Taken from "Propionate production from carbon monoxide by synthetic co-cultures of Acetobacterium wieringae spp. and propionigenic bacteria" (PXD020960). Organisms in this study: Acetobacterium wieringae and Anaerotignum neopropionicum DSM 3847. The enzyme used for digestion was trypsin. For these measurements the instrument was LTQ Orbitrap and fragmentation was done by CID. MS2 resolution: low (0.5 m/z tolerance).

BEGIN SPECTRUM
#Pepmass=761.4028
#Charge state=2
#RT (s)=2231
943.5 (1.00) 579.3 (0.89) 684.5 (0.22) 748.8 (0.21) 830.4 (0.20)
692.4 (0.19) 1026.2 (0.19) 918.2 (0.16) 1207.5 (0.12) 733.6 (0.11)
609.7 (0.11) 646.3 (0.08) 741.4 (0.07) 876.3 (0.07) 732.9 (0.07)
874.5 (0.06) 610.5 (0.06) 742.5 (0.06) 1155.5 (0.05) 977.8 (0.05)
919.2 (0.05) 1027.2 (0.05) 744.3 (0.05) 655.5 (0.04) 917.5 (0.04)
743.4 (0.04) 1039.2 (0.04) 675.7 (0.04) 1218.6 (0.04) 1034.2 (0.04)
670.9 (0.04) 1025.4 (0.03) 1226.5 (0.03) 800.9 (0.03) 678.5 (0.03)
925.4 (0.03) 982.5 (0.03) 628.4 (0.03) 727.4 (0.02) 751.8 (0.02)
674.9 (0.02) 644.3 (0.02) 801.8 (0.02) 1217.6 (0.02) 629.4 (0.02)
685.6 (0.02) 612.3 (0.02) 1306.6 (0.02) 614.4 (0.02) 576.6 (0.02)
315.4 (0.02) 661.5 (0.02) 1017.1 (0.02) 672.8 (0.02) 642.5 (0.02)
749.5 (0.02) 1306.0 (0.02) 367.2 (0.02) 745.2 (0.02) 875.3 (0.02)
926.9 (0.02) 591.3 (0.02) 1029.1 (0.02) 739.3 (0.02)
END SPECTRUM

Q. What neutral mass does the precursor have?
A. Take the m/z, subtract 1.00728, multiply what remains by 2, and you get 1520.791 Da.

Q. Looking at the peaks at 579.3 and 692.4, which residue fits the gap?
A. The interval measures 113.1 and matches leucine or isoleucine (L/I), residue mass 113.1.

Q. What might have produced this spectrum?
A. SKVPAYLAIPDAGGY (confident)

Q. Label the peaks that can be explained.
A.
  943.5 b9
  579.3 y6
  830.4 b8
  692.4 y7
  1207.5 y12
  646.3 b6
  741.4 b7-H2O
  876.3 y9
  1155.5 b11
  1226.5 b12
  925.4 b9-H2O

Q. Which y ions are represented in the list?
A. y6, y7, y9 and y12.